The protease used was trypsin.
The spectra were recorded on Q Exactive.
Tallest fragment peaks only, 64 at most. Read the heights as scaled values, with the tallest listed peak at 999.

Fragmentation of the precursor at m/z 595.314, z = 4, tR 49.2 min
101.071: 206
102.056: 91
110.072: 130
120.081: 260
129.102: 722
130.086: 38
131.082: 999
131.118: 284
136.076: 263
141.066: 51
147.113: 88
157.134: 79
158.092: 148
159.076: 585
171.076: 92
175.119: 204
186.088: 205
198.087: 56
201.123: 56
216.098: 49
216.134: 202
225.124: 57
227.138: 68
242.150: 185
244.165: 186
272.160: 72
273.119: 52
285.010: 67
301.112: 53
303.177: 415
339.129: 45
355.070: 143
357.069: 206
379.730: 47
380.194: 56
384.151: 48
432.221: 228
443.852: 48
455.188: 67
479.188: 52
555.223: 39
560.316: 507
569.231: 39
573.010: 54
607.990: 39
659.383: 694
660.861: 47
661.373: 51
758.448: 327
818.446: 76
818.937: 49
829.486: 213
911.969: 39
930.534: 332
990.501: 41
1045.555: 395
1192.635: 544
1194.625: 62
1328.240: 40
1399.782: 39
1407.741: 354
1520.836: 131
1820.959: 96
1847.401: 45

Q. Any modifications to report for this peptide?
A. No.

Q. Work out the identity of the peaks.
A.
| m/z | ion |
|---|---|
| 175.12 | y1 +R |
| 303.18 | y2 +Q |
| 432.22 | y3 +E |
| 560.32 | y4 +K |
| 659.38 | y5 +V |
| 758.45 | y6 +V |
| 379.73 | y6(2+) |
| 829.49 | y7 +A |
| 930.53 | y8 +T |
| 1045.56 | y9 +D |
| 1192.64 | y10 +F |
| 660.86 | y11(2+) +K |
| 1407.74 | y12 +S |
| 1520.84 | y13 +L |
| 818.45 | y14(2+) +D |
| 1820.96 | y16 +NA |
| 159.08 | b2 +SA |
| 272.16 | b3 +L |
| 158.09 | y1-NH3 |
| 141.07 | b2-H2O |
| 131.08 | a2 |
| 244.17 | a3 |
| 186.09 | int(AN) |
| 198.09 | int(QS-H2O) |
| 201.12 | int(LS) |
| 216.10 | int(QS) |
| 216.13 | int(SK) |
| 242.15 | int(LQ) |
| 273.12 | int(SAN) |
| 301.11 | int(NAD) |
| 101.07 | imm Q |
| 102.06 | imm E |
| 120.08 | imm F |

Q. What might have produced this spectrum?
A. SALQSANADLSKFDTAVVKEQR (prob. 99%)